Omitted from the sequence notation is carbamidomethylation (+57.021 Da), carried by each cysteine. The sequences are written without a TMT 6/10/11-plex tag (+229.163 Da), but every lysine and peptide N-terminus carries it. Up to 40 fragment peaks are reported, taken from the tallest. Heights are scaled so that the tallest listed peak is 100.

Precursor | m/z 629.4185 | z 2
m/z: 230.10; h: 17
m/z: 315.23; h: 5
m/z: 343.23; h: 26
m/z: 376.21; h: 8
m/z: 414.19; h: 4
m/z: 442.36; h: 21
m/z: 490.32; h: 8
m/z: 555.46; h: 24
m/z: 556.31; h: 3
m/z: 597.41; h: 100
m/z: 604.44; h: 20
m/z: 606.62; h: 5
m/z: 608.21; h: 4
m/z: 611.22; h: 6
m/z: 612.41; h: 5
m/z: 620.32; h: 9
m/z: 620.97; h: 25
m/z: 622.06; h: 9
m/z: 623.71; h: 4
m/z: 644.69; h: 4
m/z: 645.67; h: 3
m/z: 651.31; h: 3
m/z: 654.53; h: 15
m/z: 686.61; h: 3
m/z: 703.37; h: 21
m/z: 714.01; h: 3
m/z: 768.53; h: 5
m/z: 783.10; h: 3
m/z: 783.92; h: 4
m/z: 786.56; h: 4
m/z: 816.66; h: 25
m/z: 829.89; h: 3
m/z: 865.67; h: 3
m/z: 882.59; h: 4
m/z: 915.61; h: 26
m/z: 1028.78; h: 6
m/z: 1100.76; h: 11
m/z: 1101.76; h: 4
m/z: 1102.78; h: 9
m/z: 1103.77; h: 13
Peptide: LVLVNNK
Probability correct: 0.99
Alternative assignments: none in contention
Chemical formula: C52[13C]8H106N12[15N]2O14
Theoretical neutral mass: 1256.8222 Da
Precursor error: +0.2 ppm
Protein: Biglycan (BGN, P21810)
Protein positions: 119-125
Protein's organism: Homo sapiens
Observed mass: 1256.822 Da
Termini: one end was not made by the enzyme
Order taken from the database: none
Matched peaks:
m/z: 230.10; h: 17; ion: ?
m/z: 315.23; h: 5; ion: a1
m/z: 343.23; h: 26; ion: b1
m/z: 376.21; h: 8; ion: y1
m/z: 414.19; h: 4; ion: ?
m/z: 442.36; h: 21; ion: b2
m/z: 490.32; h: 8; ion: y2
m/z: 555.46; h: 24; ion: b3
m/z: 556.31; h: 3; ion: b3 M+1
m/z: 597.41; h: 100; ion: ?
m/z: 604.44; h: 20; ion: y3
m/z: 606.62; h: 5; ion: ?
m/z: 608.21; h: 4; ion: ?
m/z: 611.22; h: 6; ion: ?
m/z: 612.41; h: 5; ion: ?
m/z: 620.32; h: 9; ion: precursor-H2O²⁺
m/z: 620.97; h: 25; ion: ?
m/z: 622.06; h: 9; ion: ?
m/z: 623.71; h: 4; ion: ?
m/z: 644.69; h: 4; ion: ?
m/z: 645.67; h: 3; ion: ?
m/z: 651.31; h: 3; ion: ?
m/z: 654.53; h: 15; ion: b4
m/z: 686.61; h: 3; ion: ?
m/z: 703.37; h: 21; ion: y4
m/z: 714.01; h: 3; ion: ?
m/z: 768.53; h: 5; ion: b5
m/z: 783.10; h: 3; ion: ?
m/z: 783.92; h: 4; ion: ?
m/z: 786.56; h: 4; ion: ?
m/z: 816.66; h: 25; ion: y5
m/z: 829.89; h: 3; ion: ?
m/z: 865.67; h: 3; ion: b6-NH3
m/z: 882.59; h: 4; ion: b6
m/z: 915.61; h: 26; ion: y6
m/z: 1028.78; h: 6; ion: ?
m/z: 1100.76; h: 11; ion: ?
m/z: 1101.76; h: 4; ion: ?
m/z: 1102.78; h: 9; ion: ?
m/z: 1103.77; h: 13; ion: ?

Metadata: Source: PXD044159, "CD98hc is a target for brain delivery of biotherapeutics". Biological source: Homo sapiens. Protein digestion was performed with trypsin. The instrument in this experiment was Orbitrap Fusion; ions were fragmented by CID. Expect fragment mass errors of up to 0.5 m/z.